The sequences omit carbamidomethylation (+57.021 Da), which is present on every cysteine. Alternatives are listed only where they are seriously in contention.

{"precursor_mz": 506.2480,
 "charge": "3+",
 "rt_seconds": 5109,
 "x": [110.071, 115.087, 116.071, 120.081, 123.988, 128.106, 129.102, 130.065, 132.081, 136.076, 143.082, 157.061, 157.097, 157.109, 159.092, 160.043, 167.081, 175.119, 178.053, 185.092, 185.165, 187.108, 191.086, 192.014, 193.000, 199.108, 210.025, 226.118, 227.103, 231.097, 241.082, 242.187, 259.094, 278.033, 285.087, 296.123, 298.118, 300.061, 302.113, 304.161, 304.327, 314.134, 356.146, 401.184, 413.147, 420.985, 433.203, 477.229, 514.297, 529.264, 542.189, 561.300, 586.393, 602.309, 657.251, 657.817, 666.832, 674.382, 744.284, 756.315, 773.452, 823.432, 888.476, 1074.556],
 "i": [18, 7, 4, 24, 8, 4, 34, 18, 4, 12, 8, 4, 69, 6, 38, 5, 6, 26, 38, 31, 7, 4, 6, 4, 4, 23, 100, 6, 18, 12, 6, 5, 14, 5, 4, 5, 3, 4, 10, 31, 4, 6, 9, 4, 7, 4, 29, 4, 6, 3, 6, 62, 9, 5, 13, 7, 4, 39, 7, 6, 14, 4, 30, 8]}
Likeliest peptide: SPEEWDVIKEER
Reliability: confident, 99%
Mods: none
Share of listed intensity explained: 59%
From protein: Enoyl-CoA hydratase/isomerase domain-containing protein (LtaPh_3633800, A0A640KUU3)
Location: 844-855
Protein's organism: Leishmania tarentolae
Order taken from the database: S1-P2
Interpreted peaks: a2 = 157.097, y1-18 = 157.109, W immonium = 159.092, b2-18 = 167.081, y1 = 175.119, b2 = 185.092, internal PE-28 = 199.108, internal PE = 227.103, internal EE-28 = 231.097, internal EE-18 = 241.082, internal IK = 242.187, internal EE = 259.094, b3-18 = 296.123, internal WD = 302.113, y2 = 304.161, b3 = 314.134, internal PEE = 356.146, internal WDV = 401.184, y3 = 433.203, y8-17^2+ = 529.264, y4 = 561.300, y9^2+ = 602.309, internal PEEWD = 657.251, y10-18^2+ = 657.817, y5 = 674.382, b6 = 744.284, internal PEEWDV = 756.315, y6 = 773.452, y7 = 888.476, y8 = 1074.556

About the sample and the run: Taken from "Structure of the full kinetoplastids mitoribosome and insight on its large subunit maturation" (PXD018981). Organisms in this study: Leishmania tarentolae and Trypanosoma cruzi cruzi. The protease used was trypsin. Measured on Q Exactive (HCD).